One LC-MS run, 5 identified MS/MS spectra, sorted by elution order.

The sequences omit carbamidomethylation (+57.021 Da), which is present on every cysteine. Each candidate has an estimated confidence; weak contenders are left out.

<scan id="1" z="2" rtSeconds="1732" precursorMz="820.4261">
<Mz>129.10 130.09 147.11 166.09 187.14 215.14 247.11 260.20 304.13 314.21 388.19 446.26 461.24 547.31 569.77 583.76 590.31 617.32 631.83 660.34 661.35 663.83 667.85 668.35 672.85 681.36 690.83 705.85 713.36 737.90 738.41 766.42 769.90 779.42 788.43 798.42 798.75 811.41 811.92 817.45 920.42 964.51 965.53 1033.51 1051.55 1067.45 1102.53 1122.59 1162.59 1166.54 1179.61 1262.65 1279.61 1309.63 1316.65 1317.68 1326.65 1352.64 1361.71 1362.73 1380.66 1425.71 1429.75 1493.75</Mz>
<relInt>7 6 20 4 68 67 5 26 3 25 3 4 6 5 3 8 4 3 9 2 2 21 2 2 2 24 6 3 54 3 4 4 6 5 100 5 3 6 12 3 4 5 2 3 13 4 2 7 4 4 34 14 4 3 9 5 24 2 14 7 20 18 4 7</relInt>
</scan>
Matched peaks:
y(1) 147.11
y(2) 260.20
y(4) 446.26
y(5) 547.31
y(6) 661.35
y(7) 817.45
y(8) 964.51
y(9) 1051.55
y(10) 1122.59
y(11) 1179.61
y(11)²⁺ 590.31
y(12) 1326.65
y(12)²⁺ 663.83
y(13) 1425.71
y(13)²⁺ 713.36
y(14)²⁺ 769.90
b(2) 215.14
b(3) 314.21
b(4) 461.24
b(13) 1380.66
b(13)²⁺ 690.83
b(14) 1493.75
y(1)-H2O 129.10
y(1)-NH3 130.09
y(11)-NH3 1162.59
y(12)-CH4SO 1262.65
y(12)-CH4SO²⁺ 631.83
y(13)-CH4SO 1361.71
y(13)-CH4SO²⁺ 681.36
y(14)-CH4SO²⁺ 737.90
b(13)-CH4SO 1316.65
a(2) 187.14
parent-CH4SO²⁺ 788.43
internal-VM(ox) 247.11
internal-VM(ox)G 304.13
Plausible peptides:
  TIVM(ox)GASFRNTGEIK, probability 99%

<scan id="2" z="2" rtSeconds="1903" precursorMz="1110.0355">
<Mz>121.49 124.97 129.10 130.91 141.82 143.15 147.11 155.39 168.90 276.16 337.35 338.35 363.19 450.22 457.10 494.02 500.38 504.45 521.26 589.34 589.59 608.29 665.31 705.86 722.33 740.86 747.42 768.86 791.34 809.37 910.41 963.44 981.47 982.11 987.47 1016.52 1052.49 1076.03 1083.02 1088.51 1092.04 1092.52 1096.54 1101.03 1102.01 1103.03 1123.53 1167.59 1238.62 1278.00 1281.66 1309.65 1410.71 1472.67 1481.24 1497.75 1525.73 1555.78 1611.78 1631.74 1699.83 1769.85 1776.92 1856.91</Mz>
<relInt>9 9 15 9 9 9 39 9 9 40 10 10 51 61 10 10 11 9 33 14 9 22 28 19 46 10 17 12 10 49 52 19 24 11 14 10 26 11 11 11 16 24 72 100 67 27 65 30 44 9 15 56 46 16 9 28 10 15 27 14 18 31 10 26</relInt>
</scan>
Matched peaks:
y(1) 147.11
y(2) 276.16
y(3) 363.19
y(4) 450.22
y(5) 521.26
y(6) 608.29
y(7) 665.31
y(8) 722.33
y(9) 809.37
y(10) 910.41
y(11) 981.47
y(12) 1052.49
y(13) 1123.53
y(16) 1472.67
b(5) 589.34
b(7) 747.42
b(10) 1096.54
b(11) 1167.59
b(12) 1238.62
b(13) 1309.65
b(14) 1410.71
b(14)²⁺ 705.86
b(15) 1497.75
b(17) 1611.78
b(19) 1769.85
b(20) 1856.91
y(1)-H2O 129.10
y(9)-H2O 791.34
y(11)-H2O 963.44
b(15)-NH3²⁺ 740.86
b(16)-H2O²⁺ 768.86
a(13) 1281.66
parent-H2O²⁺ 1101.03
Plausible peptides:
  VFSVRGTSFDAAATSGGSASSEK, probability 99%

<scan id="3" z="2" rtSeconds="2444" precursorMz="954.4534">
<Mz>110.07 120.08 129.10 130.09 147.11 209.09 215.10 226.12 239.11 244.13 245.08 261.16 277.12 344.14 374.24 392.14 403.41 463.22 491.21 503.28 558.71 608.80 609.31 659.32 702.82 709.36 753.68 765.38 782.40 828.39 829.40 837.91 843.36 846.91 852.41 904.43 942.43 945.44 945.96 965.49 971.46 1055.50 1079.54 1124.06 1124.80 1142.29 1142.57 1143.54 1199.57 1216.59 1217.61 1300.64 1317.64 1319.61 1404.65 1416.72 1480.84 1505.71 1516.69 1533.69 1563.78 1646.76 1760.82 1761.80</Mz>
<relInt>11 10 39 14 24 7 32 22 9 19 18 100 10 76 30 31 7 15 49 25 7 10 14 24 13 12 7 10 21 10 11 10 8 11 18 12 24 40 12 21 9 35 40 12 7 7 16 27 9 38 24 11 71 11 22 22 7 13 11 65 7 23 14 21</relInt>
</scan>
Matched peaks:
y(1) 147.11
y(2) 261.16
y(3) 374.24
y(4) 503.28
y(6) 765.38
y(7) 852.41
y(8) 965.49
y(9) 1079.54
y(10) 1216.59
y(10)²⁺ 608.80
y(11) 1317.64
y(11)²⁺ 659.32
y(12) 1416.72
y(13) 1563.78
y(13)²⁺ 782.40
y(14)²⁺ 846.91
y(15)²⁺ 904.43
b(2) 215.10
b(3) 344.14
b(4) 491.21
b(7) 828.39
b(8) 942.43
b(9) 1055.50
b(12) 1404.65
b(12)²⁺ 702.82
b(13) 1533.69
b(14) 1646.76
b(15) 1760.82
y(1)-H2O 129.10
y(1)-NH3 130.09
y(2)-NH3 244.13
y(10)-NH3 1199.57
y(14)-H2O²⁺ 837.91
a(4) 463.22
parent-NH3²⁺ 945.44
internal-TH 239.11
internal-DE 245.08
internal-EF 277.12
internal-DEF 392.14
Imm-H 110.07
Imm-F 120.08
y(10)²⁺ iso1 609.31
Plausible peptides:
  VDEFVTHNLSFDEINK picked at isotope +1, probability 90%

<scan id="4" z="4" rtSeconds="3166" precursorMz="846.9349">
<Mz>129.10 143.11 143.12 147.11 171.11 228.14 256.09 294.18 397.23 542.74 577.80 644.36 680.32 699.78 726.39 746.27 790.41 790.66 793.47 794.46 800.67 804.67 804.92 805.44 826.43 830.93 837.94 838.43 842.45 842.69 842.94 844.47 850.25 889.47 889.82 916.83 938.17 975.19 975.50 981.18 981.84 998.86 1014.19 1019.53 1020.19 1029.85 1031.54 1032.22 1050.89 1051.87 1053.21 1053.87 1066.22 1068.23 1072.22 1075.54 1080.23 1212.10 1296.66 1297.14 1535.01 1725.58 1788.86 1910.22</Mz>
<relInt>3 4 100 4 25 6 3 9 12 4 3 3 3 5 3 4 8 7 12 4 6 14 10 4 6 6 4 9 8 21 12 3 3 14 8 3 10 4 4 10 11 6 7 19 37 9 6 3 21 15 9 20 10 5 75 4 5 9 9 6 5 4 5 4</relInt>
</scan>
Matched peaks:
y(1) 147.11
y(2) 294.18
y(6)²⁺ 397.23
y(23)³⁺ 938.17
y(24)³⁺ 981.18
y(25)³⁺ 1019.53
y(26)³⁺ 1053.21
y(27)³⁺ 1072.22
b(2) 171.11
b(3) 228.14
b(22)³⁺ 826.43
b(23)²⁺ 1296.66
b(28)³⁺ 1080.23
y(1)-H2O 129.10
a(2) 143.12
parent-H2O⁴⁺ 842.45
parent-NH3⁴⁺ 842.69
parent-NH3⁴⁺ iso1 842.94
Plausible peptides:
  GIGTDEFTLNRIM(ox)VSRSEIDLLDIRTEFK, probability 90%

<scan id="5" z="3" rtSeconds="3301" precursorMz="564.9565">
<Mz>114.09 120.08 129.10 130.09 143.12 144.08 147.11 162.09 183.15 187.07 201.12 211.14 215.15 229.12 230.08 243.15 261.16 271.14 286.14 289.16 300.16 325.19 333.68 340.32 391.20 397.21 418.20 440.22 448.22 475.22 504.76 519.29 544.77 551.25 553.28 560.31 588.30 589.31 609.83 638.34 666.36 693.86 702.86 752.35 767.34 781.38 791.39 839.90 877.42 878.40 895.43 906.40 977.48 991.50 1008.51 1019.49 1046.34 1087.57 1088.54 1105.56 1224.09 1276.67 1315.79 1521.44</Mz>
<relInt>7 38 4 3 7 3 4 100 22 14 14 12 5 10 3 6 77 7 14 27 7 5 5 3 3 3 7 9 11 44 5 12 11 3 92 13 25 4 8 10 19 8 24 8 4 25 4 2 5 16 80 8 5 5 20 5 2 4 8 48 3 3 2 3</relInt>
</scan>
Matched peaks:
y(1) 147.11
y(4) 519.29
y(5) 666.36
y(5)²⁺ 333.68
y(6) 781.38
y(6)²⁺ 391.20
y(7) 895.43
y(7)²⁺ 448.22
y(8) 1008.51
y(8)²⁺ 504.76
y(9) 1105.56
y(9)²⁺ 553.28
y(10)²⁺ 609.83
y(11)²⁺ 638.34
y(12)²⁺ 702.86
b(2) 289.16
b(3) 418.20
b(4) 475.22
b(5) 588.30
y(1)-H2O 129.10
y(1)-NH3 130.09
y(7)-H2O 877.42
y(7)-NH3 878.40
y(9)-NH3 1088.54
y(9)-NH3²⁺ 544.77
y(12)-H2O²⁺ 693.86
b(2)-H2O 271.14
a(1) 162.09
a(2) 261.16
a(5) 560.31
internal-LP-CO 183.15
internal-EG 187.07
internal-VE-CO 201.12
internal-LP 211.14
internal-VE 229.12
internal-ND 230.08
internal-VEG 286.14
internal-EGL 300.16
internal-PIN 325.19
internal-EGLP 397.21
internal-PIND 440.22
Imm-F 120.08
Plausible peptides:
  (ac)-FVEGLPINDFSREK, probability 99%

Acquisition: Sample from Homo sapiens. Proteins were digested with trypsin. Acquired with HCD fragmentation.